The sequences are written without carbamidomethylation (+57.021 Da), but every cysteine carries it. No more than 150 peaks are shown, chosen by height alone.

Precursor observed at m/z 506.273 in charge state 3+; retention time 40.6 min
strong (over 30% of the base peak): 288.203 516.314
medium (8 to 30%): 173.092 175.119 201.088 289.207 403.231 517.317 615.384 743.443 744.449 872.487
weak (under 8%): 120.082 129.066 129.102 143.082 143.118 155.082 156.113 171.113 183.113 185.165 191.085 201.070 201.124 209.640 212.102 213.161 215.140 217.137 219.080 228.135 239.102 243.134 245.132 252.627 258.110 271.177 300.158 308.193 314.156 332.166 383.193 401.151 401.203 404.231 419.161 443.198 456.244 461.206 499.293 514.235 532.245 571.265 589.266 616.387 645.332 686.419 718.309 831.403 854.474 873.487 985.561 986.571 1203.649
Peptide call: AEISMLEGAVLDIR
Chance of being right: 99%
Other possibilities: none close
Elemental formula: C65H113N17O22S
Calculated mass: 1515.7967 Da
Cleavages seen: 12 of 13
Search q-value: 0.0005
From protein: Glutathione S-transferase class-mu 26 kDa isozyme (P08515)
Position in protein: 90-103
Neutral mass: 1515.797 Da
Residues whose order the peaks leave open: A1-E2
Ions assigned: 129.066: GA internal, 143.118: AV-CO internal, 171.113: AV internal, 173.092: a2, 175.119: y1, 183.113: IS-H2O internal, 185.165: VL-CO internal, 191.085: SM-CO internal, 201.070: SM-H2O internal, 201.088: b2, 201.124: IS internal, 213.161: VL internal, 215.140: EI-CO internal, 217.137: ML-CO internal, 219.080: SM internal, 228.135: GAV internal, 243.134: EI internal, 245.132: ML internal, 258.110: EGA internal, 271.177: y2-NH3, 288.203: y2, 289.207: y2 13C, 300.158: LEG internal, 308.193: y5^2, 314.156: ISM-H2O internal, 332.166: ISM internal, 383.193: b4-H2O, 401.203: b4, 403.231: y3, 404.231: y3 13C, 461.206: EISM internal, 499.293: y4-NH3, 514.235: b5-H2O, 516.314: y4, 517.317: y4 13C, 532.245: b5, 615.384: y5, 616.387: y5 13C, 645.332: b6, 686.419: y6, 743.443: y7, 744.449: y7 13C, 831.403: b8, 854.474: y8-H2O, 872.487: y8, 873.487: y8 13C, 985.561: y9, 986.571: y9 13C, 1203.649: y11

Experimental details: In terms of species, the sample is from Homo sapiens. Conditions of this sample: material: cell lysate GST pull-down; extract: GST affinity purification, tryptic peptides. enzyme=trypsin. These are HCD spectra acquired on Q Exactive.